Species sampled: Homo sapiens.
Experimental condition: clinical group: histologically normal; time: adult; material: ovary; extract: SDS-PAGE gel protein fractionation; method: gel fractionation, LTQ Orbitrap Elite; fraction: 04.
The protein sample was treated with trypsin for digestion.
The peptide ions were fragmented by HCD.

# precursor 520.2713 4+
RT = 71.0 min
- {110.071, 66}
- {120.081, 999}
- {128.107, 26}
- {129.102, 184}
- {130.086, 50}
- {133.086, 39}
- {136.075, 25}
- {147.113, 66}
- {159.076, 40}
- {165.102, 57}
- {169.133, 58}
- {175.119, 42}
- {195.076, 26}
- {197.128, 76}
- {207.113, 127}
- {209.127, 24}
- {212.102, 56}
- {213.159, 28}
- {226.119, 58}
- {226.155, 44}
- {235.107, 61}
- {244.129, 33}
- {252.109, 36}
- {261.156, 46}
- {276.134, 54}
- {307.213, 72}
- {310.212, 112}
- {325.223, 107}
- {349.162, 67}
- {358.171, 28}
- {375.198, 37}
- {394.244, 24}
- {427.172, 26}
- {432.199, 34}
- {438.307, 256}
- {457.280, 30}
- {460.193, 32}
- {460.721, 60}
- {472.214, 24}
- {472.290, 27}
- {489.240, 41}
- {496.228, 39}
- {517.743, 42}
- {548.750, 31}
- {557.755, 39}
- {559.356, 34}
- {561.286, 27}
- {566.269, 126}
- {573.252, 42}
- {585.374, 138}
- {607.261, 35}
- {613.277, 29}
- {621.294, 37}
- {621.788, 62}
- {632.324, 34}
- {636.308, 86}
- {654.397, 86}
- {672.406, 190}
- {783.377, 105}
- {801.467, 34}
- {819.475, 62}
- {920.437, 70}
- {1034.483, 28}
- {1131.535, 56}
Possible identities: {"KPVLFSFQPNHFFNNNK": "99%"}
Modifications: none | Molecular formula: C99H140N26O24 | Precursor error: +1.3 ppm | Matched intensity: 87% | Bonds covered: 15 of 16 | Species: Homo sapiens | Order not fixed by the main ion series: K1-P2
Peak assignments:
- {110.071, 66} [imm H]
- {120.081, 999} [imm F]
- {128.107, 26} [unassigned]
- {129.102, 184} [y1-H2O]
- {130.086, 50} [y1-NH3]
- {133.086, 39} [unassigned]
- {136.075, 25} [unassigned]
- {147.113, 66} [y1]
- {159.076, 40} [unassigned]
- {165.102, 57} [unassigned]
- {169.133, 58} [int PV-CO]
- {175.119, 42} [unassigned]
- {195.076, 26} [unassigned]
- {197.128, 76} [int PV]
- {207.113, 127} [int FS-CO]
- {209.127, 24} [b2-NH3]
- {212.102, 56} [int PN]
- {213.159, 28} [int VL]
- {226.119, 58} [int QP]
- {226.155, 44} [b2]
- {235.107, 61} [int FS]
- {244.129, 33} [y2-NH3]
- {252.109, 36} [int NH]
- {261.156, 46} [y2]
- {276.134, 54} [int FQ]
- {307.213, 72} [b3-H2O]
- {310.212, 112} [int PVL]
- {325.223, 107} [b3]
- {349.162, 67} [int PNH]
- {358.171, 28} [y3-NH3]
- {375.198, 37} [y3]
- {394.244, 24} [unassigned]
- {427.172, 26} [unassigned]
- {432.199, 34} [int HFF]
- {438.307, 256} [b4]
- {457.280, 30} [int PVLF]
- {460.193, 32} [unassigned]
- {460.721, 60} [y7^2]
- {472.214, 24} [y4-NH3]
- {472.290, 27} [unassigned]
- {489.240, 41} [y4]
- {496.228, 39} [int PNHF]
- {517.743, 42} [y8^2]
- {548.750, 31} [unassigned]
- {557.755, 39} [y9-NH3^2]
- {559.356, 34} [unassigned]
- {561.286, 27} [unassigned]
- {566.269, 126} [y9^2]
- {573.252, 42} [unassigned]
- {585.374, 138} [b5]
- {607.261, 35} [unassigned]
- {613.277, 29} [unassigned]
- {621.294, 37} [unassigned]
- {621.788, 62} [y10-NH3^2]
- {632.324, 34} [unassigned]
- {636.308, 86} [y5]
- {654.397, 86} [b6-H2O]
- {672.406, 190} [b6]
- {783.377, 105} [y6]
- {801.467, 34} [b7-H2O]
- {819.475, 62} [b7]
- {920.437, 70} [y7]
- {1034.483, 28} [y8]
- {1131.535, 56} [y9]